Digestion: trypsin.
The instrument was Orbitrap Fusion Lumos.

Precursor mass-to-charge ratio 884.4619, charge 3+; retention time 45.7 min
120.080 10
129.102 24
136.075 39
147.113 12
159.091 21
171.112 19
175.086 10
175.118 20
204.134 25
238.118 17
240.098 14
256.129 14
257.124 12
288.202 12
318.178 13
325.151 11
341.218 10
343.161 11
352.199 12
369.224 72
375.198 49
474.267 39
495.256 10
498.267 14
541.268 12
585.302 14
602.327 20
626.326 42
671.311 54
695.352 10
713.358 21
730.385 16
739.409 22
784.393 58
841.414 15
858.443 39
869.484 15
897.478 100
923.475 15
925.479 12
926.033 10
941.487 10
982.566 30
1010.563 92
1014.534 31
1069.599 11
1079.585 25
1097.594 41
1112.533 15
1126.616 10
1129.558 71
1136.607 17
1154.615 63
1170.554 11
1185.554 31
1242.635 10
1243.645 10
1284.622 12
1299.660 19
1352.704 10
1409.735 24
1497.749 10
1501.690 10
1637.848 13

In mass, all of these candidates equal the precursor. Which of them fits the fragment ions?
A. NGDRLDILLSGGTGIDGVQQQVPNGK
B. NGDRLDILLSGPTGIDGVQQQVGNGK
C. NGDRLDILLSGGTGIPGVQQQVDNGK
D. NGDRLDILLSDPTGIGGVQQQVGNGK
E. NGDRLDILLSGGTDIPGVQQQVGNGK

Candidate B.

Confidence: 99%
Identified fragments:
y1-H2O+	129.102
y1+	147.113
internal-GI	171.112
y2+	204.134
internal-GPT-H2O	238.118
internal-GPT	256.129
internal-QQ	257.124
y3+	318.178
internal-SGPT	343.161
y4+	375.198
y5+	474.267
y6-NH3+	585.302
y6+	602.327
b6+	671.311
y7-NH3+	713.358
y7+	730.385
b7+	784.393
y8-NH3+	841.414
y8+	858.443
a8+	869.484
b8+	897.478
a9+	982.566
b9+	1010.563
y10+	1014.534
a10+	1069.599
b10-H2O+	1079.585
b10+	1097.594
y11-NH3+	1112.533
a11+	1126.616
y11+	1129.558
b11-H2O+	1136.607
b11+	1154.615
y12+	1242.635
y12+ 13C	1243.645
y13+	1299.660
b13+	1352.704
b14+	1409.735
b16+	1637.848
Likely also present: WTDKVM[Oxidation]ELM[Oxidation]DTVDEWIQEPPR [z=3] - y1+ 175.118, y3+ 369.224, y4+ 498.267, y5+ 626.326, y6+ 739.409